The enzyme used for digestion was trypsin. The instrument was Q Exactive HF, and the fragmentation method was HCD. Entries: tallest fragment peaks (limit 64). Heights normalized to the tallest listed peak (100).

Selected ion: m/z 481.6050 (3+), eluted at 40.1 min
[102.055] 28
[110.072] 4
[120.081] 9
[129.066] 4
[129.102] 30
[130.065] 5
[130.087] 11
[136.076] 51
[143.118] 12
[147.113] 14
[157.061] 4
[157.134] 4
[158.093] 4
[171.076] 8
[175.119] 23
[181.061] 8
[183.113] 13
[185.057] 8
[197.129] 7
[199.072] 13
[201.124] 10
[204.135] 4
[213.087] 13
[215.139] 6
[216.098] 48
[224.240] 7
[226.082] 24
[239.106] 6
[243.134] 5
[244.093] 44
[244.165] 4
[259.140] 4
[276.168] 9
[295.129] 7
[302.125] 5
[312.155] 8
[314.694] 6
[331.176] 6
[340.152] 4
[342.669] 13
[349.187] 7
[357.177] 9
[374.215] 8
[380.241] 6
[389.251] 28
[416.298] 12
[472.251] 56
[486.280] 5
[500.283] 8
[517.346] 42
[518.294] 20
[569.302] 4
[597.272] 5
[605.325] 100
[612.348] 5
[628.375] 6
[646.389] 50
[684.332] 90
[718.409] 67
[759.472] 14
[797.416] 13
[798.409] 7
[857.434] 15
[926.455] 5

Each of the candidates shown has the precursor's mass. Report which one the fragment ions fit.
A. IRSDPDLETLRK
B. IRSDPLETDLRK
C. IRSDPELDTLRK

Option A: IRSDPDLETLRK. Per candidate, the matched b and y ions number 13 for A, 5 for B and 7 for C.

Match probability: 0.99
Fragment annotation:
147.113	y1
416.298	y3
517.346	y4
646.389	y5
759.472	y6
380.241	y6 2+
486.280	y8 2+
472.251	b4
569.302	b5
684.332	b6
342.669	b6 2+
797.416	b7
926.455	b8
129.102	y1-H2O
130.087	y1-NH3
628.375	y5-H2O
314.694	y5-H2O 2+
500.283	internal ETLR
102.055	immonium E